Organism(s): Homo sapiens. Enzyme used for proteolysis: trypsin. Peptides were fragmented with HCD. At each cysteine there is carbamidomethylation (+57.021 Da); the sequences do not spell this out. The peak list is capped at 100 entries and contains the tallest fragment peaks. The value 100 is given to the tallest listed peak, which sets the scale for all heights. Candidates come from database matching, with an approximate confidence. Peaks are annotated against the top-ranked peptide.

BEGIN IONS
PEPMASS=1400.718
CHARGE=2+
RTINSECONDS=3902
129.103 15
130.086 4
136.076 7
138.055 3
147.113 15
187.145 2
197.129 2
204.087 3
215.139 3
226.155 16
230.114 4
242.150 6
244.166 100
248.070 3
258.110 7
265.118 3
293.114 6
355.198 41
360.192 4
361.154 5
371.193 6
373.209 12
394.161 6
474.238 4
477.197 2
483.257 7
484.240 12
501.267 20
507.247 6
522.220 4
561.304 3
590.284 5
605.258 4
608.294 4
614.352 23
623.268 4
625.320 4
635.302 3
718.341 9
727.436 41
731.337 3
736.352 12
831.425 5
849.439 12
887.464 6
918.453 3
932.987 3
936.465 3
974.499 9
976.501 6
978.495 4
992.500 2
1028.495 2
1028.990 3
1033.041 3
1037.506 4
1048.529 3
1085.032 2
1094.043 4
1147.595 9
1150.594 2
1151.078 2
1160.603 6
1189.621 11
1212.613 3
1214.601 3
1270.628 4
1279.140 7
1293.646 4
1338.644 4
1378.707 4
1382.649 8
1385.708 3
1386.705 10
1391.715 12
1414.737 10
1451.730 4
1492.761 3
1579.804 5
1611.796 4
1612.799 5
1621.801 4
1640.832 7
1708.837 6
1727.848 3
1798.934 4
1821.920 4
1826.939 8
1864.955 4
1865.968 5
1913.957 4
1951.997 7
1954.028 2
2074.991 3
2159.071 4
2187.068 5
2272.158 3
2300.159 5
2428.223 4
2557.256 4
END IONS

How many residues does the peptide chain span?
Peptide length = 24 residues.

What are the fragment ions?
129.103 y1-H2O; 130.086 y1-NH3; 136.076 imm. Y; 147.113 y1; 187.145 a2; 197.129 b2-H2O; 215.139 b2; 226.155 y2-H2O; 230.114 internal TQ; 242.150 internal QI; 244.166 y2; 248.070 internal SC; 258.110 internal QE; 265.118 internal TY; 293.114 internal YE; 355.198 y3-H2O; 360.192 b3-H2O; 361.154 internal SCI; 371.193 internal LQE; 373.209 y3; 394.161 internal TYE; 474.238 internal SCIL; 483.257 y4-H2O; 484.240 y4-NH3; 501.267 y4; 507.247 b4; 522.220 internal YETQ; 590.284 b5-H2O; 608.294 b5; 614.352 y5; 718.341 b6-H2O; 727.436 y6; 736.352 b6; 831.425 b7-H2O; 849.439 b7; 887.464 y7; 918.453 b8-H2O; 932.987 y16++; 936.465 b8; 974.499 y8; 976.501 y17++; 1028.495 b18-H2O++; 1028.990 b18-NH3++; 1033.041 y18++; 1037.506 b18++; 1085.032 b19-H2O++; 1094.043 b19++; 1147.595 y20++; 1150.594 b20++; 1160.603 y10; 1189.621 b10; 1214.601 b21++; 1270.628 b22-NH3++; 1279.140 b22++; 1293.646 y22++; 1386.705 y12; 1391.715 p-H2O++; 1414.737 b12; 1611.796 y14; 1612.799 y14 13C; 1640.832 b14; 1727.848 b15; 1798.934 a16; 1826.939 b16; 1864.955 y16; 1865.968 y16 13C; 1913.957 b17; 1951.997 y17; 2159.071 a19; 2187.068 b19; 2272.158 a20; 2300.159 b20; 2428.223 b21; 2557.256 b22

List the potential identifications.
ITYETQISPRPQPESVSCILQEPK
Conf.: 99%
Lower-ranked matches: nothing close

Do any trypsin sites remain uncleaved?
No missed sites.